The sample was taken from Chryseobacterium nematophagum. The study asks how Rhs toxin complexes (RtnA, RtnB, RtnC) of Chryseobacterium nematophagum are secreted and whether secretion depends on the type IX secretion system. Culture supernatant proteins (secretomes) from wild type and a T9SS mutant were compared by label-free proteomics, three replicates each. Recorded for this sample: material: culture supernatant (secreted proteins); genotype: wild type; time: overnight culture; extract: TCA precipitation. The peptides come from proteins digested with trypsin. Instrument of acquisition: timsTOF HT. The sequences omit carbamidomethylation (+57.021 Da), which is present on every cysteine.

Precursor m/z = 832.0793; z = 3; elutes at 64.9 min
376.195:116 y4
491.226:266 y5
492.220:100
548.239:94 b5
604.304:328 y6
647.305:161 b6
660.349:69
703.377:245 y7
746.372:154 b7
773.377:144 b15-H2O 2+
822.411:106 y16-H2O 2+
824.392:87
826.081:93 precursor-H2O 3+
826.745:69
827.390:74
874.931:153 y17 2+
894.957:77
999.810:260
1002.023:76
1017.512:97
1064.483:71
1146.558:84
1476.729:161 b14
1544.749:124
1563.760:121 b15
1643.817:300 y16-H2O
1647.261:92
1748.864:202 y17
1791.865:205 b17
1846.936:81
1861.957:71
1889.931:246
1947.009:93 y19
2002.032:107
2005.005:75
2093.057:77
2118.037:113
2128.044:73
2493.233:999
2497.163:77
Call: VGDEFVVSSAKN[+0.9840]IESVEVIDGSGR
Estimated confidence: 0.85
Modifications: deamidation on N12 | Molecular formula: C106H172N28O41 | Explained intensity: 48% | Backbone bonds with an ion: 9 of 23 | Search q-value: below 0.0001 | Source protein: T9SS C-terminal target domain-containing protein (D1632_04965, A0A3M7LFJ5) | Species: Chryseobacterium nematophagum | Residues whose order the peaks leave open: V1-F5, S8-E14, V16-E17, G21-R24